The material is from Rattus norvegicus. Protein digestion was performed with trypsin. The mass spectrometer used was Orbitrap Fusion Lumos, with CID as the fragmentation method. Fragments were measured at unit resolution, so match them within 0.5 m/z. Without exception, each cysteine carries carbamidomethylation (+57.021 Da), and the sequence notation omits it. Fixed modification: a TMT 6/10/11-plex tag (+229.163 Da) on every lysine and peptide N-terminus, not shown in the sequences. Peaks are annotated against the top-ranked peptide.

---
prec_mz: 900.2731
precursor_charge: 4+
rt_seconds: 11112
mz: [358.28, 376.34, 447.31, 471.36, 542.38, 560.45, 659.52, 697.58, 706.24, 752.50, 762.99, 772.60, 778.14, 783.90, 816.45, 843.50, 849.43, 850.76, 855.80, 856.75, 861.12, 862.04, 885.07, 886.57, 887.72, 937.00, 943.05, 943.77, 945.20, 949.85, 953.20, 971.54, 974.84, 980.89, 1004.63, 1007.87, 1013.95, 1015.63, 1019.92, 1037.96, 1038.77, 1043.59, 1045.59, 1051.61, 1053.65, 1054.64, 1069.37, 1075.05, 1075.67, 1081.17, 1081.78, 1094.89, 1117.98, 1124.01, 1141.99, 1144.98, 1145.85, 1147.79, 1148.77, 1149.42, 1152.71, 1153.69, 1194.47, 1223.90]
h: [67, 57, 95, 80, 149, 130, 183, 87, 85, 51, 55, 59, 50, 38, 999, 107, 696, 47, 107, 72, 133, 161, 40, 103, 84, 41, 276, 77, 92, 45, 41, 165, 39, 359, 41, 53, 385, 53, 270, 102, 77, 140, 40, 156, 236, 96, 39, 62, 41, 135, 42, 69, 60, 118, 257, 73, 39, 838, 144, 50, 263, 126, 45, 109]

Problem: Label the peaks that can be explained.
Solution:
y1: 376.34
y2: 447.31
y3: 560.45
y4: 659.52
y5: 772.60
y6: 886.57
y7: 1015.63
y8: 1152.71
y12^2: 945.20
y15^2: 1094.89
y16^3: 849.43
y20^3: 1019.92
y21^3: 1043.59
y22^3: 1081.17
b2: 471.36
b3: 542.38
b5: 752.50
b7: 1053.65
b8^2: 706.24
b11^2: 855.80
b15^2: 1223.90
b15^3: 816.45
b16^3: 862.04
b18^3: 943.05
b19^3: 980.89
b20^3: 1013.95
b21^3: 1051.61
b7 13C: 1054.64
y8 13C: 1153.69

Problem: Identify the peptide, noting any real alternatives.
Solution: QLAPIWDKLGETYKDHENIVIAK
Confidence: 99%
Other possibilities: none in contention

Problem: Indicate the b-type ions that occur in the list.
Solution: b2, b3, b5, b7, b8, b11, b15, b16, b18, b19, b20 and b21.

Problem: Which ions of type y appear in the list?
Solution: y1, y2, y3, y4, y5, y6, y7, y8, y12, y15, y16, y20, y21 and y22.

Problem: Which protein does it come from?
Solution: Protein disulfide-isomerase (P4hb, P04785), residues 404 to 426.